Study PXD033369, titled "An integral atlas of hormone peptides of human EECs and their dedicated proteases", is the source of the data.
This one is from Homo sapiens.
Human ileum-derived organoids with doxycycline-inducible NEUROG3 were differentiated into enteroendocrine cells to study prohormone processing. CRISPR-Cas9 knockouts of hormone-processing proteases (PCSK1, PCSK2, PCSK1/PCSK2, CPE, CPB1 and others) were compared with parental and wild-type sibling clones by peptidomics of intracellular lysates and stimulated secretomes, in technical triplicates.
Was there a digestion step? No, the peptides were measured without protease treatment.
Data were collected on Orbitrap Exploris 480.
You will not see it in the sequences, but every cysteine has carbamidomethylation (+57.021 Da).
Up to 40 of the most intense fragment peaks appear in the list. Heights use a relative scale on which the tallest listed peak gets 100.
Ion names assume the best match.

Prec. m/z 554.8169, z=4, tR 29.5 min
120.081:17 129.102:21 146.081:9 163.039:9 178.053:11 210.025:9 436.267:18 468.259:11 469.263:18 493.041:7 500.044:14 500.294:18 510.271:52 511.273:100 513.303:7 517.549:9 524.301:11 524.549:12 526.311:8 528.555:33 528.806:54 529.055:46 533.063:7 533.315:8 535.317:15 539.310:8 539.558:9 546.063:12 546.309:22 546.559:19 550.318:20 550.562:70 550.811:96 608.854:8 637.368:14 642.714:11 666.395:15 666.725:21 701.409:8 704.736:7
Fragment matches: 120.081 imm. F | 436.267 b7++ | 526.311 b9-H2O++ | 535.317 b9++ | 550.318 p-H2O++++ | 550.562 p-NH3++++ | 550.811 p-NH3++++ M+1 | 608.854 b10++ | 637.368 b11++ | 642.714 b17+++ | 666.395 b18+++ | 666.725 b18+++ M+1 | 701.409 b12++
Peptide: RRFVNVVPTFGKKKGPNANS [0.90]
PTMs: none
Elemental formula: C99H162N32O26
Monoisotopic mass: 2215.2338 Da
Protein match: Ubiquitin-like FUBI-ribosomal protein eS30 fusion protein (FAU, P62861)
Location: 114-133
Species: Homo sapiens
Precursor neutral mass: 2215.238 Da
Order not fixed by the main ion series: R1-V7, P8-T9, K13-N17, N19-S20